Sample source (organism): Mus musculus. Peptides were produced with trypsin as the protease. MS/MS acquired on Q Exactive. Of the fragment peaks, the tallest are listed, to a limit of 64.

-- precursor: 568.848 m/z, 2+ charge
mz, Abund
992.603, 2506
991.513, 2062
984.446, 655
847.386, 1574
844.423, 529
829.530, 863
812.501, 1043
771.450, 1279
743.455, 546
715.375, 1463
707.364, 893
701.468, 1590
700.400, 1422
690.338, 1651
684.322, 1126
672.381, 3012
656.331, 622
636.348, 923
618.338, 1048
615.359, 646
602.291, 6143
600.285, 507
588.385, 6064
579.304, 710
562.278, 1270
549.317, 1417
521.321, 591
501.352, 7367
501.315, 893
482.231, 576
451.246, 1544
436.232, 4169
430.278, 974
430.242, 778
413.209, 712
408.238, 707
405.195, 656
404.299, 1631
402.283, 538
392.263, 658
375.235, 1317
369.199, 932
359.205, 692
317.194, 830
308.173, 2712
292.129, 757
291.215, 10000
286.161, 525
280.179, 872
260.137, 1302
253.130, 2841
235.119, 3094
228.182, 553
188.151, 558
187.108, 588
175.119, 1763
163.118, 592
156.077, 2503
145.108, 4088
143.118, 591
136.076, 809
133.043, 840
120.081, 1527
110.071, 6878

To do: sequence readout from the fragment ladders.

The neutral mass calculated from the precursor m/z 568.848 and charge 2+ is 1135.681 Da.

y series, read from the C-terminus, beginning at water plus a proton (19.018):
y1 291.215: +272.197 = K(+144.10)
y2 404.299: +113.084 = L/I
y3 501.352: +97.053 = P
y4 588.385: +87.033 = S
y5 701.468: +113.083 = L/I
y6 829.530: +128.062 = Q
Spacing between the final y ion and MH+: 307.16 = Y with the terminal +144.10

The b series goes from the N-terminus, and its starting value is a proton (1.007):
b1 308.173: +307.166 = Y with the terminal +144.10
b2 436.232: +128.059 = Q
b3 549.317: +113.085 = L/I
b4 636.348: +87.031 = S
Last b ion to whole peptide (MH+, less water): 482.33 = a stretch of undetermined residues

The peptide in the match is [iTRAQ4plex]-YQISPIK[iTRAQ4plex], at 1135.684 Da by calculation. Telling L from I takes more than these masses.

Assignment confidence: high
Peak assignments:
y1+ 291.22
y2+ 404.30
y3+ 501.35
y4+ 588.39
y5+ 701.47
y6+ 829.53
b1+ 308.17
b2+ 436.23
b3+ 549.32
b4+ 636.35
y6-NH3+ 812.50
b4-H2O+ 618.34
a1+ 280.18
a2+ 408.24
a3+ 521.32
immonium Y 136.08
whole tag 145.11